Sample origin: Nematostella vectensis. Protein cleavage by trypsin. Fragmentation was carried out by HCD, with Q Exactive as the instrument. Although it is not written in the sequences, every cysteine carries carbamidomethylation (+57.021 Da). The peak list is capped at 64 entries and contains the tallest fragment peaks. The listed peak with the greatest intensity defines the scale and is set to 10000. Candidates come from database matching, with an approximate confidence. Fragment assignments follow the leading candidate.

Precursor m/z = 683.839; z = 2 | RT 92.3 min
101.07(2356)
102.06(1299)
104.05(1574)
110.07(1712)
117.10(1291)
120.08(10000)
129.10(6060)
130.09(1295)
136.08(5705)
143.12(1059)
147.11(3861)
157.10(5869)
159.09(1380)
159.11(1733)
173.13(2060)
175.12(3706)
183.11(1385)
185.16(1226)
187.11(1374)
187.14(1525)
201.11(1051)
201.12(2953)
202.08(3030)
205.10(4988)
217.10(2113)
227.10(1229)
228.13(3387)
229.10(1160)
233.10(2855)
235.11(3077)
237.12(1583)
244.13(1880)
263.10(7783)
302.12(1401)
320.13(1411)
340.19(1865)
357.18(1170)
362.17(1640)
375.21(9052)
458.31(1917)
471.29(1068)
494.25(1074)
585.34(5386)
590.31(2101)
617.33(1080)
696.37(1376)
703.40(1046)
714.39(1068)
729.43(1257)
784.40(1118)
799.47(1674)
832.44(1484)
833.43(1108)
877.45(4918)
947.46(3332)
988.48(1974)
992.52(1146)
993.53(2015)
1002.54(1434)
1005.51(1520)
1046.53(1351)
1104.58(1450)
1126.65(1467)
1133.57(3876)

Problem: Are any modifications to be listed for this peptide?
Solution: No.

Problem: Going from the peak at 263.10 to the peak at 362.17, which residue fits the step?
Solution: For a gap of 99.07, the match is valine (V), with residue mass 99.07.

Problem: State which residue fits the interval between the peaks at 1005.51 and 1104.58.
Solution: The gap is 99.07, which matches valine (V), residue mass 99.07.

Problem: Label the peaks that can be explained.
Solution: 147.11 y1 +K | 375.21 y3 +PM | 585.34 y5 +PL | 714.39 y6 +E | 877.45 y7 +Y | 1005.51 y8 +Q | 1104.58 y9 +V | 263.10 b2 +FD | 362.17 b3 +V | 129.10 y1-H2O | 130.09 y1-NH3 | 696.37 y6-H2O | 988.48 y8-NH3 | 494.25 y8-H2O(2+) | 235.11 a2 | 340.19 int(EPL) | 101.07 immonium Q | 102.06 immonium E | 104.05 immonium M | 120.08 immonium F | 136.08 immonium Y

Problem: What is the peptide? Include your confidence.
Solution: FDVQYEPLPMK, high

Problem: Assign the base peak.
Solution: Assignment for m/z 120.08: immonium F, i.e. the immonium ion of phenylalanine.

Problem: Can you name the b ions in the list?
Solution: b2 and b3.

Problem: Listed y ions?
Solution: y1, y3, y5, y6, y7, y8 and y9.

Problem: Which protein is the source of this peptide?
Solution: Uncharacterized protein (NEMVEDRAFT_v1g246084, A7SLS7), residues 130 to 140.